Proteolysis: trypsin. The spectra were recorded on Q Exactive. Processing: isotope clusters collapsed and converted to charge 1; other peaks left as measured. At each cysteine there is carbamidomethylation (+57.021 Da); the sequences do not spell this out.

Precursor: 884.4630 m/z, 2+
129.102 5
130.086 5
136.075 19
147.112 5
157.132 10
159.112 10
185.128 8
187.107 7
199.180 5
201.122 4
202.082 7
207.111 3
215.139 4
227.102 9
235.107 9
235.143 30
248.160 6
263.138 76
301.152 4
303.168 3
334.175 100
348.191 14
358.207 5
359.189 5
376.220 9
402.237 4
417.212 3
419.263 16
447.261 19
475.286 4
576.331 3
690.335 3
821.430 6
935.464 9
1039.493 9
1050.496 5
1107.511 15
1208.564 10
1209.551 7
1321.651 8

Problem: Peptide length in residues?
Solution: Number of residues: 17.

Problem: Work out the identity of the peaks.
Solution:
147.112  y1 +K
248.160  y2 +T
376.220  y3 +Q
475.286  y4 +V
576.331  y5 +T
821.430  y8 +SGT
935.464  y9 +N
1050.496  y10 +N(deam)
1107.511  y11 +G
1208.564  y12 +T
1321.651  y13 +I
263.138  b2 +VY
334.175  b3 +A
447.261  b4 +I
129.102  y1-H2O
130.086  y1-NH3
358.207  y3-H2O
359.189  y3-NH3
235.143  a2
419.263  a4
157.132  internal-AI-CO
185.128  internal-AI
201.122  internal-TV
202.082  internal-NS
207.111  internal-YA-CO
215.139  internal-IT
235.107  internal-YA
348.191  internal-YAI
136.075  imm Y

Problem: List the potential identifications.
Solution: VYAIITGN(deam)NSGTTVQTK, probability 0.85; else VYAIITGNN(deam)SGTTVQTK, probability 0.10
Localization is not certain.

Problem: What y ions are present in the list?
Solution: y1, y2, y3, y4, y5, y8, y9, y10, y11, y12 and y13.

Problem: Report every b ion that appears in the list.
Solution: b2, b3 and b4.